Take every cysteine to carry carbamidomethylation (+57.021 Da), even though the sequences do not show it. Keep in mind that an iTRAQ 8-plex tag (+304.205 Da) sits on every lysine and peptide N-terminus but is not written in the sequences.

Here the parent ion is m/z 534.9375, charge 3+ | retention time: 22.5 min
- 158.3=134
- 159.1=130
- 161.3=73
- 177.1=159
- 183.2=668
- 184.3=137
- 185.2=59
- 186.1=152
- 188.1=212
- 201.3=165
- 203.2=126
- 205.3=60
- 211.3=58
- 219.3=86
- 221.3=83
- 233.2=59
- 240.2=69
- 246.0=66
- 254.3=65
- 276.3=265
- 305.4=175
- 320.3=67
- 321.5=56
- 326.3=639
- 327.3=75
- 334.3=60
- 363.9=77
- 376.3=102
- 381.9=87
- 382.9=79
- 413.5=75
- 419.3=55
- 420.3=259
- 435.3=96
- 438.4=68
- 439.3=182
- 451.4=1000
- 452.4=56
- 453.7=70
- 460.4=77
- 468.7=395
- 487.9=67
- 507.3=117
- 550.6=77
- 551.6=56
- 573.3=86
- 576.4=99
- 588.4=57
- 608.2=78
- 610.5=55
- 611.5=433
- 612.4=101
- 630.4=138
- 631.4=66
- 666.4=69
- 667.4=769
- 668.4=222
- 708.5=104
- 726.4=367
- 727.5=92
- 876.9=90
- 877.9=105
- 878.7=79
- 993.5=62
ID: DSCPLDCK (0.99)
Theoretical neutral mass: 1601.8003 Da
Error: -6.0 ppm
Bond coverage: 5 of 7
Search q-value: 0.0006
Neutral mass: 1601.791 Da
Residues whose order the peaks leave open: D1-S2, P4-L5
Assignments:
mz,ion
363.9,y(3)^2+
420.3,b(1) or y(4)^2+
439.3,b(5)^2+
451.4,y(1)
452.4,y(1) iso1
468.7,y(5)^2+
487.9,b(6)-H2O^2+
507.3,b(2)
611.5,y(2)
612.4,y(2) iso1
667.4,b(3)
668.4,b(3) iso1
708.5,y(3)-H2O
726.4,y(3)
727.5,y(3) iso1

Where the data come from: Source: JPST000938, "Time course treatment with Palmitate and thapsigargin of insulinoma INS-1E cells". The sample material stems from Rattus rattus. The sample: material: INS-1E insulinoma cells; strain: INS-1E. Proteins were proteolysed with trypsin. The fragmentation method was CID, and the measurements were made on LTQ Orbitrap Velos. Fragments were measured at unit resolution, so match them within 0.5 m/z.